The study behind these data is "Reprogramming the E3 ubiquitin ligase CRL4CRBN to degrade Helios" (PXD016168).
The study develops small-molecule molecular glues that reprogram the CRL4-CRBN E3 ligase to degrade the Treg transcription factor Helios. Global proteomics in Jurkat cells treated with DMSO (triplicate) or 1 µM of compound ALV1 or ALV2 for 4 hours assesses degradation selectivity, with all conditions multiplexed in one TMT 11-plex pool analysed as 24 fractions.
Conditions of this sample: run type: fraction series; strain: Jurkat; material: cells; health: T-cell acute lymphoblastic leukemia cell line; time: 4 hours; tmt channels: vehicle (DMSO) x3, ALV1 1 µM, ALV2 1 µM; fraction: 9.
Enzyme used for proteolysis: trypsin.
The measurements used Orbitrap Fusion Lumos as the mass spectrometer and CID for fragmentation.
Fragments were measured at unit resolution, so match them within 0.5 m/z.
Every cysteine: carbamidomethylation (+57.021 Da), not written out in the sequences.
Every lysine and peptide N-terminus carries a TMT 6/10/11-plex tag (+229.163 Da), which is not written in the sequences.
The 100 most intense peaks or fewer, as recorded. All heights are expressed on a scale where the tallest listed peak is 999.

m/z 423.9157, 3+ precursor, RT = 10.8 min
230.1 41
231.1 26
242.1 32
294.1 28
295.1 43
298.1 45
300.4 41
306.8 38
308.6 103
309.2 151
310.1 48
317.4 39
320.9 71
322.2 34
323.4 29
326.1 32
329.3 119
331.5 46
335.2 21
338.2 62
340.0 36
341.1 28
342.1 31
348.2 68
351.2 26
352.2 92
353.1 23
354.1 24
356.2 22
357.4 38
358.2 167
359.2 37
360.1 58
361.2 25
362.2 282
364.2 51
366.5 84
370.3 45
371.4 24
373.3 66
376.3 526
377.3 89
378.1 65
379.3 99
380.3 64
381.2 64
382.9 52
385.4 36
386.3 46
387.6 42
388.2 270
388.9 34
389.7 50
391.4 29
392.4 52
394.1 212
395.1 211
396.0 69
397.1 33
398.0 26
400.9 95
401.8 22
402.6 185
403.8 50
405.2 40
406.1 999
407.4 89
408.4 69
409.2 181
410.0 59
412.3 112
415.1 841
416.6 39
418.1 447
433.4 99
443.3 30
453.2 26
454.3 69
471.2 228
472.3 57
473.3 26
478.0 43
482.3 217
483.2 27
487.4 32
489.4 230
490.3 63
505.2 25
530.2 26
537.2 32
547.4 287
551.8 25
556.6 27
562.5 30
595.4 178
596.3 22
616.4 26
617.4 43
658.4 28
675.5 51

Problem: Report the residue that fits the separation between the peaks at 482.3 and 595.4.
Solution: The gap equals 113.1 and corresponds to leucine or isoleucine (L/I), which has a residue mass of 113.1.

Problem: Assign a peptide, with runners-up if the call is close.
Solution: DHIQNGK - good, 85%

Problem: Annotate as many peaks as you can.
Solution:
* 362.2 = b4 2+
* 376.3 = y1
* 377.3 = y1 iso1
* 418.1 = prec-H2O 3+
* 433.4 = y2
* 482.3 = b2
* 483.2 = b2 iso1
* 547.4 = y3
* 595.4 = b3
* 596.3 = b3 iso1
* 675.5 = y4

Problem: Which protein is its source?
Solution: Nucleolar RNA helicase 2 (DDX21, Q9NR30), residues 321 to 327.

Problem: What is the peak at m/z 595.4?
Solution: m/z 595.4 represents b3, namely the first 3 residues (DHI), charge 1+.

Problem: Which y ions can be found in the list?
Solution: y1, y2, y3 and y4.